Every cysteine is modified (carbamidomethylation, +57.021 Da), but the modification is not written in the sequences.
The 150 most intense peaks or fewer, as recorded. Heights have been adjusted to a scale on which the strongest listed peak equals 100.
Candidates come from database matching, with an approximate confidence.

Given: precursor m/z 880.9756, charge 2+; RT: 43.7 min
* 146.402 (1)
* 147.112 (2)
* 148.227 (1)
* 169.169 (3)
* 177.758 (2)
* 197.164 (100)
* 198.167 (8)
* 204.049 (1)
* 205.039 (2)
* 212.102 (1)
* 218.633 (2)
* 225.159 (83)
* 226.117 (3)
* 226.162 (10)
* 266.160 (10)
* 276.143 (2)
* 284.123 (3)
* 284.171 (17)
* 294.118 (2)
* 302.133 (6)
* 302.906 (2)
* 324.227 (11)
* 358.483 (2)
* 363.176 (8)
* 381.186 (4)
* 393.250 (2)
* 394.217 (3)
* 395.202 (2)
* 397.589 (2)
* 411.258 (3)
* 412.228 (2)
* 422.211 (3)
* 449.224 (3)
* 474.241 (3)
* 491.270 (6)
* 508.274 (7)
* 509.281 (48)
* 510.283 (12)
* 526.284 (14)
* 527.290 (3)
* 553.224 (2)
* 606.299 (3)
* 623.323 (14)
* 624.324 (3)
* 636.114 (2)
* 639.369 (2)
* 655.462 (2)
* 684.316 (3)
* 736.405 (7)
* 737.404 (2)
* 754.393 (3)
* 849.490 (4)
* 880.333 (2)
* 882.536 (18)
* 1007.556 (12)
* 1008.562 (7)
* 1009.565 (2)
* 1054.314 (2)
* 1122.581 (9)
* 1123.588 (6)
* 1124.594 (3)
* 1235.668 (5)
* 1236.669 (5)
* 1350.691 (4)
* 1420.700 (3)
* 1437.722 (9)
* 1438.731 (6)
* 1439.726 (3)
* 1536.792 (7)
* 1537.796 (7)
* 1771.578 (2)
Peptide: [+26.0157]-VVVSDLDGTLLNPQHK
Estimated probability: 90%
Modifications: an acetaldehyde adduct on the N-terminus | Precursor mass error: -5.8 ppm | Share of listed intensity explained: 88% | Cleavages seen: 13 of 15 | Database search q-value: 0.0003 | Taxon: Flavobacterium johnsoniae | Observed mass: 1759.937 Da | Residues whose order the peaks leave open: V1-V2, G8-T9
Fragment matches: 147.11 [y(1)], 197.16 [a(2)], 198.17 [a(2) isotope], 212.10 [internal-NP], 225.16 [b(2)], 226.12 [internal-PQ], 226.16 [b(2) isotope], 266.16 [y(2)-H2O], 284.12 [internal-VSD-H2O], 284.17 [y(2)], 302.13 [internal-VSD], 324.23 [b(3)], 363.18 [internal-PQH], 393.25 [b(4)-H2O], 394.22 [y(3)-H2O], 395.20 [y(3)-NH3], 411.26 [b(4)], 412.23 [y(3)], 491.27 [y(4)-H2O], 508.27 [b(5)-H2O], 509.28 [y(4)], 510.28 [y(4) isotope], 526.28 [b(5)], 527.29 [b(5) isotope], 606.30 [y(5)-NH3], 623.32 [y(5)], 624.32 [y(5) isotope], 639.37 [b(6)], 736.41 [y(6)], 737.40 [y(6) isotope], 754.39 [b(7)], 849.49 [y(7)], 1007.56 [y(9)], 1008.56 [y(9) isotope], 1009.57 [y(9) 2nd isotope], 1122.58 [y(10)], 1123.59 [y(10) isotope], 1124.59 [y(10) 2nd isotope], 1235.67 [y(11)], 1236.67 [y(11) isotope], 1350.69 [y(12)], 1420.70 [y(13)-NH3], 1437.72 [y(13)], 1438.73 [y(13) isotope], 1439.73 [y(13) 2nd isotope], 1536.79 [y(14)], 1537.80 [y(14) isotope]

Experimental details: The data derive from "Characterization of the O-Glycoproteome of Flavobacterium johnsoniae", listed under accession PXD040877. In terms of species, the sample is from Flavobacterium johnsoniae UW101. Experimental condition: strain: UW101; material: soluble fraction; extract: SDS-PAGE gel bands, trypsin digest. Enzymatic digestion was performed using trypsin. Data acquired on Orbitrap Fusion Lumos.